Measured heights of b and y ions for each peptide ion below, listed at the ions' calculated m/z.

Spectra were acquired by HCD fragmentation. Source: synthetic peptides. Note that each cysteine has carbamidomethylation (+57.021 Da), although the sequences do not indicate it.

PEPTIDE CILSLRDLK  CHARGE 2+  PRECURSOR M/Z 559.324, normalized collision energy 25
147.11(18) <y1>
260.20(100) <y2>
274.12(44) <b2>
375.22(2) <y3>
387.21(9) <b3>
422.77(4) <y7²⁺>
429.73(2) <b7²⁺>
474.24(2) <b4>
479.31(3) <y8²⁺>
486.27(2) <b8²⁺>
531.32(6) <y4>
644.41(6) <y5>
731.44(31) <y6>
743.42(2) <b6>
844.53(67) <y7>
858.45(98) <b7>
957.61(1) <y8>
971.53(16) <b8>

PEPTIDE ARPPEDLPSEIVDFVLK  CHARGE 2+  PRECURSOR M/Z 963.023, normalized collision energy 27
147.11(26) <y1>
228.15(39) <b2>
260.20(69) <y2>
359.27(19) <y3>
506.33(63) <y4>
546.77(16) <b10²⁺>
551.29(8) <b5>
603.31(28) <b11²⁺>
621.36(17) <y5>
652.85(14) <b12²⁺>
666.32(100) <b6>
710.36(80) <b13²⁺>
720.43(8) <y6>
779.40(28) <b7>
783.89(59) <b14²⁺>
833.43(45) <b15²⁺>
849.45(17) <y15²⁺>
876.46(3) <b8>
889.97(19) <b16²⁺>
1049.59(2) <y9>
1092.53(21) <b10>
1146.64(8) <y10>
1205.62(13) <b11>
1259.72(42) <y11>
1304.68(12) <b12>
1374.75(4) <y12>
1419.71(48) <b13>
1566.78(14) <b14>
1665.85(26) <b15>
1697.90(18) <y15>
1778.93(10) <b16>

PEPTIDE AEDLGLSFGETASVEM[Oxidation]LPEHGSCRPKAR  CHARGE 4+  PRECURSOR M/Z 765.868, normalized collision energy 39
175.12(54) <y1>
201.09(58) <b2>
246.16(6) <y2>
311.17(4) <y8³⁺>
316.11(100) <b3>
432.22(8) <y11³⁺>
466.25(16) <y8²⁺>
471.30(35) <y4>
486.22(10) <b5>
534.78(45) <y9²⁺>
561.94(3) <y14³⁺>
599.30(14) <y10²⁺>
599.30(14) <b6>
647.83(82) <y11²⁺>
704.37(32) <y12²⁺>
777.89(17) <y13²⁺>
842.41(22) <y14²⁺>
891.94(8) <y15²⁺>
935.46(16) <y16²⁺>
970.98(11) <y17²⁺>
1021.50(9) <y18²⁺>
1068.55(6) <y9>
1114.53(10) <y20²⁺>

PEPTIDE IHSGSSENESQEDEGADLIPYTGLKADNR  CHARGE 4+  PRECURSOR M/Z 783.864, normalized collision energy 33
175.12(19) <y1>
251.15(26) <b2>
289.16(47) <y2>
338.18(8) <b3>
395.20(5) <b4>
404.19(3) <y3>
437.74(3) <y8²⁺>
471.20(11) <b9²⁺>
475.23(11) <y4>
482.24(8) <b5>
514.72(4) <b10²⁺>
519.27(4) <y9²⁺>
567.80(74) <y10²⁺>
569.27(6) <b6>
624.34(15) <y11²⁺>
680.88(4) <y12²⁺>
698.31(14) <b7>
738.40(9) <y13²⁺>
773.43(8) <y7>
773.91(5) <y14²⁺>
802.43(10) <y15²⁺>
812.35(17) <b8>
874.47(17) <y8>
913.42(5) <y25³⁺>
941.40(21) <b9>
1028.43(9) <b10>
1037.54(7) <y9>
1134.59(100) <y10>
1156.49(8) <b11>
1247.67(7) <y11>

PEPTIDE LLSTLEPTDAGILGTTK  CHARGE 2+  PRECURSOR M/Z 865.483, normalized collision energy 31
147.11(9) <y1>
227.18(28) <b2>
248.16(4) <y2>
314.21(6) <b3>
406.23(12) <y4>
415.26(8) <b4>
519.31(11) <y5>
528.34(6) <b5>
537.30(11) <y11²⁺>
658.36(4) <y13²⁺>
689.42(9) <y7>
760.46(11) <y8>
875.48(7) <y9>
1073.58(100) <y11>
1202.63(25) <y12>
1315.71(12) <y13>
1416.76(5) <y14>

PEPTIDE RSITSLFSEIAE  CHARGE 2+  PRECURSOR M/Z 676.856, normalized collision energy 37
148.06(30) <y1>
219.10(34) <y2>
244.14(1) <b2>
329.70(3) <b6²⁺>
332.18(2) <y3>
357.22(2) <b3>
403.23(3) <b7²⁺>
446.75(4) <b8²⁺>
458.27(3) <b4>
511.27(1) <b9²⁺>
545.30(12) <b5>
658.39(40) <b6>
805.46(20) <b7>
892.49(12) <b8>
1021.53(100) <b9>
1134.62(7) <b10>
1205.65(2) <b11>

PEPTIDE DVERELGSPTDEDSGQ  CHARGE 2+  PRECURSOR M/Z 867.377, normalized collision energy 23
147.08(22) <y1>
204.10(18) <y2>
215.10(3) <b2>
291.13(13) <y3>
344.15(2) <b3>
406.16(10) <y4>
500.25(5) <b4>
535.20(6) <y5>
600.28(1) <b11²⁺>
629.29(9) <b5>
650.23(7) <y6>
664.80(3) <b12²⁺>
695.81(1) <y13²⁺>
722.32(4) <b13²⁺>
742.37(50) <b6>
760.33(5) <y14²⁺>
765.83(8) <b14²⁺>
794.34(5) <b15²⁺>
799.39(24) <b7>
848.33(71) <y8>
886.43(100) <b8>
935.36(12) <y9>
983.48(1) <b9>
992.38(18) <y10>
1084.53(13) <b10>
1105.46(3) <y11>
1199.55(10) <b11>
1234.51(1) <y12>
1328.60(10) <b12>
1390.61(1) <y13>
1443.62(6) <b13>
1530.66(2) <b14>
1587.68(1) <b15>

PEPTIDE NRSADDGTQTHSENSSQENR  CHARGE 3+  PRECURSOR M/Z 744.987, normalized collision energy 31
175.12(10) <y1>
271.15(9) <b2>
289.16(38) <y2>
409.18(6) <b8²⁺>
417.69(4) <y7²⁺>
418.20(6) <y3>
473.20(3) <b9²⁺>
523.73(12) <b10²⁺>
544.25(40) <b5>
546.26(7) <y4>
592.26(58) <b11²⁺>
594.26(62) <y10²⁺>
633.30(18) <y5>
635.77(48) <b12²⁺>
644.78(24) <y11²⁺>
659.27(53) <b6>
700.30(36) <b13²⁺>
708.81(5) <y12²⁺>
716.30(8) <b7>
720.33(23) <y6>
757.32(26) <b14²⁺>
787.84(52) <y14²⁺>
800.83(14) <b15²⁺>
817.34(22) <b8>
834.37(40) <y7>
844.35(4) <b16²⁺>
845.36(32) <y15²⁺>
902.87(5) <y16²⁺>
908.38(7) <b17²⁺>
938.39(5) <y17²⁺>
945.40(33) <b9>
963.41(39) <y8>
972.90(20) <b18²⁺>
981.90(13) <y18²⁺>
1046.45(38) <b10>
1050.44(100) <y9>
1187.50(23) <y10>
1288.55(13) <y11>

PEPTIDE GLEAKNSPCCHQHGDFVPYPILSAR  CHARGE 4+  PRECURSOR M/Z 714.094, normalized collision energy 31
171.11(7) <b2>
175.12(5) <y1>
246.16(1) <y2>
300.16(6) <b3>
328.71(27) <y6²⁺>
333.19(5) <y3>
371.19(3) <b4>
410.24(2) <y7²⁺>
446.27(22) <y4>
458.77(6) <y8²⁺>
499.29(1) <b5>
507.22(1) <b13³⁺>
559.36(11) <y5>
564.57(28) <b15³⁺>
613.59(15) <b16³⁺>
627.77(1) <b11²⁺>
646.62(4) <b17³⁺>
656.41(100) <y6>
678.97(1) <b18³⁺>
691.80(1) <b12²⁺>
700.36(4) <b7>
760.33(4) <b13²⁺>
788.84(2) <b14²⁺>
800.42(2) <y14²⁺>
819.47(9) <y7>
846.35(22) <b15²⁺>
916.53(50) <y8>
919.89(25) <b16²⁺>
969.42(33) <b17²⁺>
1017.95(1) <b18²⁺>
1099.48(4) <b19²⁺>
1382.59(1) <b12>

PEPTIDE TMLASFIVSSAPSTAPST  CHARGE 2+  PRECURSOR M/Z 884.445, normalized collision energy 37
104.05(1) <imm. M>
207.10(16) <y2>
233.10(24) <b2>
304.15(100) <y3>
346.18(15) <b3>
375.19(10) <y4>
417.22(7) <b4>
504.25(3) <b5>
651.32(15) <b6>
660.32(10) <y7>
731.36(2) <y8>
764.40(9) <b7>
863.47(3) <b8>

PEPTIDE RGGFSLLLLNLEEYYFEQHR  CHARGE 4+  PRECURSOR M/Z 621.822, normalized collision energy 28
175.12(9) <y1>
309.67(2) <b6²⁺>
312.18(7) <y2>
366.21(16) <b7²⁺>
422.76(7) <b8²⁺>
440.24(7) <y3>
505.25(26) <b5>
521.74(3) <y7²⁺>
569.28(9) <y4>
586.26(9) <y8²⁺>
618.34(100) <b6>
650.78(20) <y9²⁺>
707.33(23) <y10²⁺>
716.35(19) <y5>
731.42(84) <b7>
764.35(70) <y11²⁺>
820.89(66) <y12²⁺>
844.50(44) <b8>
877.43(39) <y13²⁺>
879.41(20) <y6>
933.97(9) <y14²⁺>
1042.47(17) <y7>
1171.52(16) <y8>
1300.56(11) <y9>

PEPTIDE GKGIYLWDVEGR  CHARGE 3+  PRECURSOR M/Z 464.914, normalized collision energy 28
175.12(8) <y1>
186.12(6) <b2>
230.63(5) <y4²⁺>
232.14(22) <y2>
243.15(2) <b3>
288.14(1) <y5²⁺>
356.23(10) <b4>
361.18(40) <y3>
381.18(3) <y6²⁺>
409.73(1) <b7²⁺>
460.25(49) <y4>
519.29(22) <b5>
575.28(100) <y5>
632.38(44) <b6>
761.36(30) <y6>
818.46(5) <b7>
933.48(13) <b8>

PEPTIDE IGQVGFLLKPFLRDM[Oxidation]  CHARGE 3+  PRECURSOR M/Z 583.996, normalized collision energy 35
166.05(1) <y1>
171.11(14) <b2>
281.08(1) <y2>
299.17(26) <b3>
397.70(9) <y6²⁺>
398.24(2) <b4>
437.18(3) <y3>
455.26(1) <b5>
461.74(7) <y7²⁺>
518.29(1) <y8²⁺>
550.27(5) <y4>
574.83(3) <y9²⁺>
602.33(5) <b6>
648.36(4) <y10²⁺>
676.87(10) <y11²⁺>
697.33(8) <y5>
715.41(3) <b7>
726.41(9) <y12²⁺>
790.44(1) <y13²⁺>
794.39(100) <y6>
818.95(12) <y14²⁺>
922.48(25) <y7>
956.59(1) <b9>
1035.57(16) <y8>
1148.65(6) <y9>
1295.72(2) <y10>
1352.74(4) <y11>
1451.81(1) <y12>

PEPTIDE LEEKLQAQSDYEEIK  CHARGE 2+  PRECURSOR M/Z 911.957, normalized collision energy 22
147.11(10) <y1>
243.13(10) <b2>
260.20(26) <y2>
500.27(29) <b4>
613.36(30) <b5>
681.35(24) <y5>
726.37(25) <y12²⁺>
741.41(37) <b6>
782.36(36) <b13²⁺>
790.89(100) <y13²⁺>
796.37(15) <y6>
812.45(27) <b7>
838.90(17) <b14²⁺>
883.40(33) <y7>
940.51(20) <b8>
1011.46(32) <y8>
1082.50(46) <y9>
1142.57(25) <b10>
1210.56(46) <y10>
1323.64(44) <y11>
1434.67(16) <b12>
1563.72(22) <b13>
1676.80(16) <b14>